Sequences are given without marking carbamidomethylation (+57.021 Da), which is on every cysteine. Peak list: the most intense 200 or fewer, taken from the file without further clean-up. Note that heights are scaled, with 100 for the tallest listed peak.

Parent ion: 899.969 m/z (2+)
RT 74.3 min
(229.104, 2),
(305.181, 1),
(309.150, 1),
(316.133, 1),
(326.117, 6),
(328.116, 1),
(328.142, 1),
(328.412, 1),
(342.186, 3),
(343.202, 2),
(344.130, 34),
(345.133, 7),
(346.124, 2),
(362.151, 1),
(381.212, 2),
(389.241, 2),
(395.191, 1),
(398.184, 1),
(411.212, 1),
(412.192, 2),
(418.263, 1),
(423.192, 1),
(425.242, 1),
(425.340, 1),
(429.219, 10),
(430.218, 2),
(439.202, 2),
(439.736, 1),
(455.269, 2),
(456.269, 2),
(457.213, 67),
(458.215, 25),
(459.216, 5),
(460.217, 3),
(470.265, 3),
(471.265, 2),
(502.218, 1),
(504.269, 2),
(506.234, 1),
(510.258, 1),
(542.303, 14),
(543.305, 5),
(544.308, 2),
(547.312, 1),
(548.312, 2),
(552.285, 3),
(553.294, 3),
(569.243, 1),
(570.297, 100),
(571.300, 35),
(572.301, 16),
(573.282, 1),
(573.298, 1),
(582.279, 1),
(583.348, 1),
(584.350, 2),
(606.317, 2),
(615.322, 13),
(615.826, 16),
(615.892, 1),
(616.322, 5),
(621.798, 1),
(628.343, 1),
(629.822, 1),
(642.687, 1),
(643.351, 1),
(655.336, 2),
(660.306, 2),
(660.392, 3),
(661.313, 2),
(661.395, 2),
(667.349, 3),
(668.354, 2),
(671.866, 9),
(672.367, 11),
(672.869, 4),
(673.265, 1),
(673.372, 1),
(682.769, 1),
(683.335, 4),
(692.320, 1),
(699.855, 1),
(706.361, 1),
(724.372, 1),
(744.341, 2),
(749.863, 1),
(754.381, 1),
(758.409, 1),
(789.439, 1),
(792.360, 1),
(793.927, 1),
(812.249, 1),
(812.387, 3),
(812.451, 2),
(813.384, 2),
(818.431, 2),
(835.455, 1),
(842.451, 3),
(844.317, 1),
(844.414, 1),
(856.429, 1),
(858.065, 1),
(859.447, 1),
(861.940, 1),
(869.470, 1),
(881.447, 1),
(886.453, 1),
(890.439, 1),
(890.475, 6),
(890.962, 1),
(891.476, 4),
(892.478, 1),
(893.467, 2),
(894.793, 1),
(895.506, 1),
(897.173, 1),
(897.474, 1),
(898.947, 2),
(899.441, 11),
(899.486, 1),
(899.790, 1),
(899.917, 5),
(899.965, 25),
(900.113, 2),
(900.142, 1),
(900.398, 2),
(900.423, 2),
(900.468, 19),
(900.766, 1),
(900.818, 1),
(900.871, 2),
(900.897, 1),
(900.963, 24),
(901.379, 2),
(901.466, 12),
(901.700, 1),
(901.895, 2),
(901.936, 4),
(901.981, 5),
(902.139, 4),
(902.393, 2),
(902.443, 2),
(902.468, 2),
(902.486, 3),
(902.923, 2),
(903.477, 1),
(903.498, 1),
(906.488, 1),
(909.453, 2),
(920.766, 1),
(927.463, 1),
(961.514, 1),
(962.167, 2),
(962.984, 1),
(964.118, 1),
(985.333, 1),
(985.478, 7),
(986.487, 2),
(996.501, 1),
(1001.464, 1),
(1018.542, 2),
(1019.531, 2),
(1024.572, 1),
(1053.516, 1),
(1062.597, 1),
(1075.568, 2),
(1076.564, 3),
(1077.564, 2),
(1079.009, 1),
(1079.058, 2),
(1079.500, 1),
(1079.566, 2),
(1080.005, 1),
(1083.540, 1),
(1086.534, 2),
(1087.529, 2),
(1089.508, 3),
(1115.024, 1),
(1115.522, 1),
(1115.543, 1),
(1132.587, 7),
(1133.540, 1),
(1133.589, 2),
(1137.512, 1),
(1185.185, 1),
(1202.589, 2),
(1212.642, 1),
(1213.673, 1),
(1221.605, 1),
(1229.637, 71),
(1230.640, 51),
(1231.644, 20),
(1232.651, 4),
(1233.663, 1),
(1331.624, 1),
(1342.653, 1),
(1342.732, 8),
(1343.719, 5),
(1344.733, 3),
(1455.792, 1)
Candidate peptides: {"DPMLLPGGGATEIELASK": "99%"}
Theoretical neutral mass: 1797.9183 Da; Matched intensity: 69%; Bond coverage: 15 of 17; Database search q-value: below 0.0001
Fragment annotation:
mz,ion
305.18,y3
316.13,a3
326.12,b3-H2O
342.19,internal-PML
344.13,b3
345.13,b3 isotope
418.26,y4
429.22,a4
430.22,a4 isotope
439.20,b4-H2O
455.27,internal-PMLL
457.21,b4
458.22,b4 isotope
459.22,b4 2nd isotope
460.22,b4 3rd isotope
542.30,a5
543.31,a5 isotope
544.31,a5 2nd isotope
547.31,y5
552.29,b5-H2O
570.30,b5
571.30,b5 isotope
572.30,b5 2nd isotope
606.32,y13-H2O++
615.32,y13++
615.83,y13++ isotope
616.32,y13++ 2nd isotope
660.39,y6
661.40,y6 isotope
667.35,b6
668.35,b6 isotope
671.87,y14++
672.37,y14++ isotope
672.87,y14++ 2nd isotope
673.37,y14++ 3rd isotope
706.36,b7-H2O
724.37,b7
789.44,y7
793.93,y16++
842.45,y17++
890.48,y8
890.96,precursor-H2O++
891.48,y8 isotope
892.48,y8 2nd isotope
899.97,precursor++
909.45,b10
961.51,y9
1018.54,y10
1075.57,y11
1076.56,y11 isotope
1077.56,y11 2nd isotope
1132.59,y12
1133.59,y12 isotope
1229.64,y13
1230.64,y13 isotope
1231.64,y13 2nd isotope
1232.65,y13 3rd isotope
1342.73,y14
1455.79,y15

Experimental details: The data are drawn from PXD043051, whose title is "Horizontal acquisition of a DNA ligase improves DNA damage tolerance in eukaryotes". Sampled organism(s): Adineta vaga. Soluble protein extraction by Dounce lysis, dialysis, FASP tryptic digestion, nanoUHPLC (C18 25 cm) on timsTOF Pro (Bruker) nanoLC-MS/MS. The sample: material: whole animal soluble protein extract. Protein digestion was performed with trypsin. MS used: timsTOF Pro.